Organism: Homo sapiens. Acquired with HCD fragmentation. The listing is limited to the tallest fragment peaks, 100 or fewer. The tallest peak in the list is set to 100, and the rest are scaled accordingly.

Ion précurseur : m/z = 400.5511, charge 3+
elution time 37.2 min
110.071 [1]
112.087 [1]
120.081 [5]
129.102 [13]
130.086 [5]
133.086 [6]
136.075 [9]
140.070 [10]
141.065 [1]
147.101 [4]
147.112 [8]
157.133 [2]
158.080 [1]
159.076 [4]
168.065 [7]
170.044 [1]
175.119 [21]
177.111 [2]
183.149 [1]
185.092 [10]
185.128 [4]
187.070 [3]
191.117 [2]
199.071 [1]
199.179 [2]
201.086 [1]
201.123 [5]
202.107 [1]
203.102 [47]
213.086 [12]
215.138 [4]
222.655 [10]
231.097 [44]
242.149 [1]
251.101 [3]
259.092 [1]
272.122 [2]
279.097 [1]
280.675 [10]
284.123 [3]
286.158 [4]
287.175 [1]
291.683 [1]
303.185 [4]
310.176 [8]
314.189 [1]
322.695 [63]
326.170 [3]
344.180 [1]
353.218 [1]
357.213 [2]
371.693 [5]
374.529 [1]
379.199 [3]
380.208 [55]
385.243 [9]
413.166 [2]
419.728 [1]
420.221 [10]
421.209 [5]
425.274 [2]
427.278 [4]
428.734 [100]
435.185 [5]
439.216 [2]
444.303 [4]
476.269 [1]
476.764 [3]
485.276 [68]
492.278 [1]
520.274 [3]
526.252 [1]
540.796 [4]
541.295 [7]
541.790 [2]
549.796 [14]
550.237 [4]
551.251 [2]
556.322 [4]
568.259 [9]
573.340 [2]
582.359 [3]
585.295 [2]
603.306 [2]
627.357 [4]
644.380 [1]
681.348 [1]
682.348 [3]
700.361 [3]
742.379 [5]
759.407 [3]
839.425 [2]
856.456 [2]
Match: TELPDAELRR (0.99)
Theoretical neutral mass: 1198.6306 Da | Precursor mass error: +0.7 ppm | Bonds covered: 8 of 9 | Protein match: Cullin-5 (CUL5, Q93034) | Location: 623-632 | Species: Homo sapiens
Assigned peaks:
imm. R-17: 112.087
int. DA-28: 159.076
y(1): 175.119
int. DA: 187.070
int. AE: 201.086
a(2): 203.102
b(2)-18: 213.086
y(3)^2: 222.655
b(2): 231.097
int. PDA: 284.123
y(7)^3: 286.158
y(4)^2: 287.175
y(2)-17: 314.189
y(5)^2: 322.695
b(3)-18: 326.170
b(3): 344.180
y(6)-17^2: 371.693
y(6)^2: 380.208
int. PDAE: 413.166
y(7)-18^2: 419.728
y(7)-17^2: 420.221
y(3)-17: 427.278
y(7)^2: 428.734
y(3): 444.303
y(8)-18^2: 476.269
y(8)-17^2: 476.764
y(8)^2: 485.276
int. PDAEL: 526.252
y(9)-18^2: 540.796
y(9)^2: 549.796
y(4)-17: 556.322
y(4): 573.340
y(5)-17: 627.357
y(5): 644.380
int. PDAELR: 682.348
y(6)-17: 742.379
y(6): 759.407
y(7): 856.456